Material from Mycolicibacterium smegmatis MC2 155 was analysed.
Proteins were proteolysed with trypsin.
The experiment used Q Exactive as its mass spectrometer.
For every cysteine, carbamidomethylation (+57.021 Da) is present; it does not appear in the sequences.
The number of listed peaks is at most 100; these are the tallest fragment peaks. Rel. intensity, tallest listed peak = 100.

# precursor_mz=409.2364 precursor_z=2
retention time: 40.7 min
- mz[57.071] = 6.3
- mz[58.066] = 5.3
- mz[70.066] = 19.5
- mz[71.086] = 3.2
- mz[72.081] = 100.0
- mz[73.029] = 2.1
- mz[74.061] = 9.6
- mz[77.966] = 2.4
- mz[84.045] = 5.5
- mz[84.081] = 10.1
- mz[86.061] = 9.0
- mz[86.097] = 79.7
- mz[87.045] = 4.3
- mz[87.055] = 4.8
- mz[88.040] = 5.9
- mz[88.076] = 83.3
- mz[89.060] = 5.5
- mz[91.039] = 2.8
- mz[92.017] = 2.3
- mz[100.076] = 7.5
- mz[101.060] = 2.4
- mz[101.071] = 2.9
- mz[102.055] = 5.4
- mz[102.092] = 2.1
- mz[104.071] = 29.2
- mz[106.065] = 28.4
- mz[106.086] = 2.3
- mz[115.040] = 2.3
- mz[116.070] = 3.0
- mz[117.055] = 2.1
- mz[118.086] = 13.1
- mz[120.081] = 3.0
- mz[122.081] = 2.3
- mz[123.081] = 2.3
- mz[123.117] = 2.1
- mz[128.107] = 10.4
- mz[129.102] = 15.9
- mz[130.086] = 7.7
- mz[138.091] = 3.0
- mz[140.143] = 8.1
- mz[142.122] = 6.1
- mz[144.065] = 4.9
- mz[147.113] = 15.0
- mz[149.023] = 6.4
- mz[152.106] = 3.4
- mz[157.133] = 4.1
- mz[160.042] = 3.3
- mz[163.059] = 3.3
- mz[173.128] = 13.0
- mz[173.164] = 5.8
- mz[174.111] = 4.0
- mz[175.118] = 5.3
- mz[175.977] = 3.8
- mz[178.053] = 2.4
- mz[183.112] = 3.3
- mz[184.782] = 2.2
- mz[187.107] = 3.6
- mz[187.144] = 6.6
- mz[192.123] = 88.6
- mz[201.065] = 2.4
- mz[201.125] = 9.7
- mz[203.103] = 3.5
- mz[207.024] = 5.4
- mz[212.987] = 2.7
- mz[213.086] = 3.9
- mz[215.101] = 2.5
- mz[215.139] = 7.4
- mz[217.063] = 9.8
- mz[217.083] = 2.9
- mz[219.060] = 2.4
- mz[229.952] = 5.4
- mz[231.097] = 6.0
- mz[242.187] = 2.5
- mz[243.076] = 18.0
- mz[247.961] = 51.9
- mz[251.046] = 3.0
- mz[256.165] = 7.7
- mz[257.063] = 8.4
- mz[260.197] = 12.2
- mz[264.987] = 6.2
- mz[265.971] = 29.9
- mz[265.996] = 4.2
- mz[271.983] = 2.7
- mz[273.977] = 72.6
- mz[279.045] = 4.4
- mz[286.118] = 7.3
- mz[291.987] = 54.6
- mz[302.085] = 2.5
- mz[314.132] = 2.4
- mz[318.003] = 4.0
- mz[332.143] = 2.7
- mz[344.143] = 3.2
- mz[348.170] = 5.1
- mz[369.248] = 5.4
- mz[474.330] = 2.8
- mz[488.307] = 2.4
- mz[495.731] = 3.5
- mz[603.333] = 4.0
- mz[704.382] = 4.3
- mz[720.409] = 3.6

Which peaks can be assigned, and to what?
{"72.081": "V immonium", "86.097": "L/I immonium", "129.102": "y1-H2O", "147.113": "y1", "260.197": "y2", "84.081": "K-NH3 immonium", "74.061": "T immonium", "130.086": "y1-NH3", "215.139": "b2", "187.144": "a2", "88.040": "D immonium", "84.045": "E-H2O immonium", "102.055": "E immonium", "704.382": "y6", "603.333": "y5", "344.143": "int DVE", "242.187": "y2-H2O", "488.307": "y4"}

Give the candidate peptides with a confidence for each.
- LTDVELK, confident

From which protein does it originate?
TROVE domain protein (MSMEI_1162, I7FFJ8), residues 229 to 235 (shared; other genes: 1).

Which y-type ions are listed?
y1, y2, y4, y5 and y6.

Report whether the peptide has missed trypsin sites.
No, none.